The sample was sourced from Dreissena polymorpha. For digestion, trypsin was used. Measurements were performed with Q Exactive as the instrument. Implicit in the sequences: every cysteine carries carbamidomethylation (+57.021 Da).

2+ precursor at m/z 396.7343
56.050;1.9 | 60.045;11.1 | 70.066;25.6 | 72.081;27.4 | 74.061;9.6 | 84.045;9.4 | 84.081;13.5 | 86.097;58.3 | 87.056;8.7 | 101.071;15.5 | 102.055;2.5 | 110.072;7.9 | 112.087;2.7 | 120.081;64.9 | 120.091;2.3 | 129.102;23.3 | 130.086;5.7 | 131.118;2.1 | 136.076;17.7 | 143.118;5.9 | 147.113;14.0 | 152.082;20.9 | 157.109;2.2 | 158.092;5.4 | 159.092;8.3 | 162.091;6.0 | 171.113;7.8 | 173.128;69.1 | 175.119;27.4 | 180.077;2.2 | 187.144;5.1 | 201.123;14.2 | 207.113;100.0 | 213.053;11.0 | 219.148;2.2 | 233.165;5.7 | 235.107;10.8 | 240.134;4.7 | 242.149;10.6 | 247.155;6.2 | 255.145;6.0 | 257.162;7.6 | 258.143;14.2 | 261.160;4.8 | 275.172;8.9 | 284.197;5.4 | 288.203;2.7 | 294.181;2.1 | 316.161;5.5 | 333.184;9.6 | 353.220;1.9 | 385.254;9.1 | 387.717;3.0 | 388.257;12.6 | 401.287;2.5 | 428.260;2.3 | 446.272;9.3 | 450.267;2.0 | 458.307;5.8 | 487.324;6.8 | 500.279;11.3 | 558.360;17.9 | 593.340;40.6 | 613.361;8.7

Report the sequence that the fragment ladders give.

Given a precursor m/z of 396.7343 and a charge of 2+, the neutral mass equals 791.454 Da.

Stepping through the y ions from the C-terminus, beginning from water plus a proton (19.018):
y1 147.113: +128.095 = K
y2 275.172: +128.059 = Q
y3 388.257: +113.085 = L/I
y4 487.324: +99.067 = V
y5 558.360: +71.036 = A
From the last y ion up to MH+: 234.10 = a mass that would fit A + Y, or F + S, or H + P

Result: [gap 234.10]AVLQK, incomplete where a mass is shown. L is written for L/I.

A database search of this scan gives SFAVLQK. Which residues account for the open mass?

SF accounts for the 234.10 gap (calc. 234.100).
Total: 791.454 Da calculated, 791.454 Da from the precursor.

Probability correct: 99%
Assigned peaks: 207.113 (a2) | 120.081 (imm(F)) | 86.097 (imm(L/I)) | 72.081 (imm(V)) | 129.102 (y1-H2O) | 558.360 (y5) | 101.071 (imm(Q)) | 258.143 (y2-NH3) | 147.113 (y1) | 84.081 (imm(K-NH3)) | 388.257 (y3) | 500.279 (b5-H2O) | 60.045 (a1) | 235.107 (b2) | 242.149 (internal LQ) | 84.045 (imm(Q-NH3)) | 275.172 (y2) | 171.113 (internal AV) | 257.162 (y2-H2O) | 487.324 (y4) | 143.118 (internal AV-CO) | 130.086 (y1-NH3) | 284.197 (internal AVL) | 353.220 (y6^2)